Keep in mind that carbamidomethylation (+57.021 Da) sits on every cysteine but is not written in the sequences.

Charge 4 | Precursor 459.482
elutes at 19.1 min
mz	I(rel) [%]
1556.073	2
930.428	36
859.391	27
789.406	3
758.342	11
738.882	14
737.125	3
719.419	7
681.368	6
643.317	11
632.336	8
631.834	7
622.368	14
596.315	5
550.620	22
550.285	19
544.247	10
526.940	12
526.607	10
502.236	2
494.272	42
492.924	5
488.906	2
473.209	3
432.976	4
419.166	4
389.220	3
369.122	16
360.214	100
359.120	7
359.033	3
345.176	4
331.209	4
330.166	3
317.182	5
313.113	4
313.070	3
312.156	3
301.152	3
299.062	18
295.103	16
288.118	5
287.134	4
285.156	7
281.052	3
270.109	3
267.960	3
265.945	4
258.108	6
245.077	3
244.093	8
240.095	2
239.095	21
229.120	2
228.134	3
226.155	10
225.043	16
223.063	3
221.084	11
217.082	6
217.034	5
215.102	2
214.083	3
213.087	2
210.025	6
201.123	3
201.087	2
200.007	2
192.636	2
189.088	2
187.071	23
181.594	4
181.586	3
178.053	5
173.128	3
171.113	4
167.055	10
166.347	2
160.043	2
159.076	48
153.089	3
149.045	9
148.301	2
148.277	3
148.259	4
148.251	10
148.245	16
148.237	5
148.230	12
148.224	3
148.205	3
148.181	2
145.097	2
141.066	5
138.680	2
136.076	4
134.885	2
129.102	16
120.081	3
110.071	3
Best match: DAATDVASRNDPKYVGR (prob. 99%)
Molecular formula: C76H123N25O28
Explained intensity: 45%
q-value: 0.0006
Protein match: Protein-glutamine gamma-glutamyltransferase E (TGM3, Q08188)
Neutral mass: 1833.899 Da
Order taken from the database: D1-A2, S8-D11, V15-R17
Ion assignments:
y3: 331.209
y4: 494.272
y5: 622.368
y6: 719.419
y6++: 360.214
y10++: 596.315
y11++: 631.834
y12++: 681.368
y13++: 738.882
y13+++: 492.924
y14++: 789.406
y14+++: 526.607
y15+++: 550.285
b2: 187.071
b3: 258.108
b14+++: 502.236
b3-H2O: 240.095
a2: 159.076
internal ATD-H2O: 270.109
internal ATD: 288.118
internal PKY: 389.220
internal SRND: 473.209
imm. Y: 136.076
y14+++ 13C: 526.940
y15+++ 13C: 550.620
y11++ 13C: 632.336

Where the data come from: The proteins were cleaved with trypsin. For these measurements the instrument was Orbitrap Eclipse.